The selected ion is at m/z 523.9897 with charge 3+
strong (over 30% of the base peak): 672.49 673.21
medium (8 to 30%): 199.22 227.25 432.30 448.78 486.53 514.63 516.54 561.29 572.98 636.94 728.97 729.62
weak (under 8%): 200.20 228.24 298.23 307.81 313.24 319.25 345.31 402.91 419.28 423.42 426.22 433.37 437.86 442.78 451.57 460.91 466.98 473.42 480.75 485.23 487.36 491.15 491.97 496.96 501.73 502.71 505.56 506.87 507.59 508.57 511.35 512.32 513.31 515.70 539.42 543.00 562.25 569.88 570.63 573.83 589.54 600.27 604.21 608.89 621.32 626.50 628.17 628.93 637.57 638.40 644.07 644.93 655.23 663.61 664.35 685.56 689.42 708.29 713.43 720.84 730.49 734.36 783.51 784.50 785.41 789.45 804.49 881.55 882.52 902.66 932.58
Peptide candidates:
- ILAQLVKDKELGSR, 0.50
- ILAQLVKDKEIGSR, 0.50
These differ only by I and L, which have the same mass.
Assigned peaks (first sequence):
a2 199.22
b2 227.25
y3 319.25
b4 426.22
y4 432.30
y4+i 433.37
y12(3+) 448.78
y8(2+) 466.98
y13(3+) 486.53
b9(2+) 505.56
y9(2+) 516.54
y5 561.29
y5+i 562.25
b10(2+) 569.88
y10(2+) 572.98
b11(2+) 626.50
y11(2+) 636.94
y12(2+) 672.49
y13(2+) 728.97

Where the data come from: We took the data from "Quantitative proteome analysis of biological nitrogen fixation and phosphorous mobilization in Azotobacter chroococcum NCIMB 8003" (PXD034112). Conditions of this sample: organism: Azotobacter chroococcum; strain: NCIMB 8003; material: cells. enzyme=trypsin. Precursors were fragmented using CID; instrument: Orbitrap Fusion. Fragment masses are of low resolution, good to about 0.5 m/z.